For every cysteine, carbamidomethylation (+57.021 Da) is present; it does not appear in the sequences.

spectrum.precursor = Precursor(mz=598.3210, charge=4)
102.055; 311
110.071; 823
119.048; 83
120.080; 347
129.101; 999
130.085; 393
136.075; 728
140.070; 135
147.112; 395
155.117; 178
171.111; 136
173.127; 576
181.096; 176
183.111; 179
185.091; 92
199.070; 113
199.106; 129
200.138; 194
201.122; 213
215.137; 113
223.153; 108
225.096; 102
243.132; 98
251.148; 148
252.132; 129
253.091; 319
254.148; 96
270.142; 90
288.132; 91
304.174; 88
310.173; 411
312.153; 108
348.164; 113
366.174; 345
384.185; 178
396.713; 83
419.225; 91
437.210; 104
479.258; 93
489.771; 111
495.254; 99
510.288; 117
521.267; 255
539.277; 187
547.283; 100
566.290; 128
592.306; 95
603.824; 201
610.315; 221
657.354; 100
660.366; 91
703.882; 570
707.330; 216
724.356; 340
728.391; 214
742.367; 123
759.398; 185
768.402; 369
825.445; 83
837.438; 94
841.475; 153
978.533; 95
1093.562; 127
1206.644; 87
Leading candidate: ETKPTANLESILDHLAFSLYK (prob. 99%)
Mods: none; Elemental formula: C109H172N26O34; Theoretical neutral mass: 2389.2529 Da; Precursor mass error: +0.8 ppm; Explained intensity: 82%; Bond coverage: 13 of 20; Neutral mass: 2389.255 Da
Peak assignments:
102.055; 311 [a1]
110.071; 823 [imm(H)]
119.048; 83 [unknown]
120.080; 347 [imm(F)]
129.101; 999 [y1-H2O]
130.085; 393 [y1-NH3]
136.075; 728 [imm(Y)]
140.070; 135 [unknown]
147.112; 395 [y1]
155.117; 178 [unknown]
171.111; 136 [int(PT-CO)]
173.127; 576 [int(SI-CO)]
181.096; 176 [int(PT-H2O)]
183.111; 179 [int(SI-H2O)]
185.091; 92 [unknown]
199.070; 113 [unknown]
199.106; 129 [int(PT)]
200.138; 194 [unknown]
201.122; 213 [int(SI)]
215.137; 113 [int(LE-CO)]
223.153; 108 [int(HL-CO)]
225.096; 102 [int(DH-CO)]
243.132; 98 [int(LE)]
251.148; 148 [int(HL)]
252.132; 129 [unknown]
253.091; 319 [int(DH)]
254.148; 96 [unknown]
270.142; 90 [b5-H2O^2]
288.132; 91 [unknown]
304.174; 88 [unknown]
310.173; 411 [y2]
312.153; 108 [unknown]
348.164; 113 [unknown]
366.174; 345 [int(LDH)]
384.185; 178 [int(PTAN)]
396.713; 83 [unknown]
419.225; 91 [b8-H2O^2]
437.210; 104 [int(DHLA)]
479.258; 93 [int(ILDH)]
489.771; 111 [y8^2]
495.254; 99 [unknown]
510.288; 117 [y4]
521.267; 255 [unknown]
539.277; 187 [b5-H2O]
547.283; 100 [y9^2]
566.290; 128 [unknown]
592.306; 95 [unknown]
603.824; 201 [y10^2]
610.315; 221 [b6-H2O]
657.354; 100 [y5]
660.366; 91 [y11^2]
703.882; 570 [y12^2]
707.330; 216 [unknown]
724.356; 340 [b7-H2O]
728.391; 214 [y6]
742.367; 123 [b7]
759.398; 185 [y13-H2O^2]
768.402; 369 [y13^2]
825.445; 83 [unknown]
837.438; 94 [b8-H2O]
841.475; 153 [y7]
978.533; 95 [y8]
1093.562; 127 [y9]
1206.644; 87 [y10]

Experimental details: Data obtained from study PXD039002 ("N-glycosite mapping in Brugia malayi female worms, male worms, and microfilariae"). Origin (species): Brugia malayi. Proteins were cut into peptides with trypsin. Tandem mass spectra were obtained on Q Exactive by means of HCD fragmentation.